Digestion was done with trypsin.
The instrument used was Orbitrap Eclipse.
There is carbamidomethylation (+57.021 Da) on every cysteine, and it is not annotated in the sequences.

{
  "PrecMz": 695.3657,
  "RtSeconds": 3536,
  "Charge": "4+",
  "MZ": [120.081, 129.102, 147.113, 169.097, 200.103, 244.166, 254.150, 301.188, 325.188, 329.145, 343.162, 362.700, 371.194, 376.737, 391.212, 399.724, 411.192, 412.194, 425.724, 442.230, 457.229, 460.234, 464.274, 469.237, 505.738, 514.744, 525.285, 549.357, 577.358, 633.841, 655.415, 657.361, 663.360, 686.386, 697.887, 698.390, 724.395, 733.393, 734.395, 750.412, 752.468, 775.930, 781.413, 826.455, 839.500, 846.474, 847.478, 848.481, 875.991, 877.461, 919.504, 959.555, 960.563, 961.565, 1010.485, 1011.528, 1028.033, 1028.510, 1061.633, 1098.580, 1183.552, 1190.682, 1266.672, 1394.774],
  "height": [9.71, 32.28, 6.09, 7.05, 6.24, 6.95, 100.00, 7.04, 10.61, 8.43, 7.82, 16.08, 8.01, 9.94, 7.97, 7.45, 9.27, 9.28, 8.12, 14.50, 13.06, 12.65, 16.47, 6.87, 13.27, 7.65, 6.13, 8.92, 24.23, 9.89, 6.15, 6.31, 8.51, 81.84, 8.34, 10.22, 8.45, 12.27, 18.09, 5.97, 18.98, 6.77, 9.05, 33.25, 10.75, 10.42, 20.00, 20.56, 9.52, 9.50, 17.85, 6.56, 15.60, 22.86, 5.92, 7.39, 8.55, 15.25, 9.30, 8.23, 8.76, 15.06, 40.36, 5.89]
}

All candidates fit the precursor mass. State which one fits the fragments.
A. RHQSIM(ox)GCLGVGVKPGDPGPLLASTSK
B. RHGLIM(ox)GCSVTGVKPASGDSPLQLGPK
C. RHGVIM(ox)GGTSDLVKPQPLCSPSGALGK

B, namely RHGLIM(ox)GCSVTGVKPASGDSPLQLGPK.

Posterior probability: 99%
Identified fragments:
129.102	y1-H2O+
147.113	y1+
244.166	y2+
301.188	y3+
362.700	b6++
376.737	y7++
391.212	b7++
464.274	b4+
505.738	b9-H2O++
514.744	b9++
577.358	b5+
633.841	y13++
655.415	y6+
697.887	y14++
698.390	y14++ isotope
724.395	b6+
752.468	y7+
775.930	y16++
781.413	b7+
826.455	y17++
839.500	y8+
875.991	y18++
919.504	y19++
1028.033	y21++
1098.580	y11+
1266.672	y13+
1394.774	y14+